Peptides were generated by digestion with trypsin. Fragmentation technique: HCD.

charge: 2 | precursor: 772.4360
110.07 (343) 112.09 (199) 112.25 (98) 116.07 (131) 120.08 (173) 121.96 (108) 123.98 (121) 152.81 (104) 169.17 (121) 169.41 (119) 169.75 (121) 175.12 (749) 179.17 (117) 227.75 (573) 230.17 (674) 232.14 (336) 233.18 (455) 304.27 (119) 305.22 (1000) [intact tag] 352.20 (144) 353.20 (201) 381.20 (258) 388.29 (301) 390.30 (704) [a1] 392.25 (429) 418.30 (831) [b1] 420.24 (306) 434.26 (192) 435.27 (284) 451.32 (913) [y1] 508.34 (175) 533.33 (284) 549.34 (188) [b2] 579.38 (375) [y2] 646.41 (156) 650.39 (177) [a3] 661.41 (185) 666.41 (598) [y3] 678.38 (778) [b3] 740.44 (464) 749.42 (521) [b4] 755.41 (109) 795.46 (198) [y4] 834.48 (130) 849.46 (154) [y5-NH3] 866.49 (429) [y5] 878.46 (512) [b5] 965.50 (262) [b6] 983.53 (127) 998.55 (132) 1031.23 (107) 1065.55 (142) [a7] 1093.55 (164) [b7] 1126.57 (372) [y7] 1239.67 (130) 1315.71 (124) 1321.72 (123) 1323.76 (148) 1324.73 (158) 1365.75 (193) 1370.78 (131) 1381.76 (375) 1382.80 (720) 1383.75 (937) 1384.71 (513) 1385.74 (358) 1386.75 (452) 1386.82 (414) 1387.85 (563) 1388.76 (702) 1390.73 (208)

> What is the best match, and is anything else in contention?
- (tmtpro)-IMEAESQK(tmtpro) - very high

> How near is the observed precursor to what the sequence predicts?
theoretical_mz=772.4359; error=+0.1 ppm.

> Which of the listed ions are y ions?
y1, y2, y3, y4, y5 and y7.

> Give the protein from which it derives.
Fanconi-associated nuclease 1 (FAN1, Q9Y2M0), residues 236 to 243.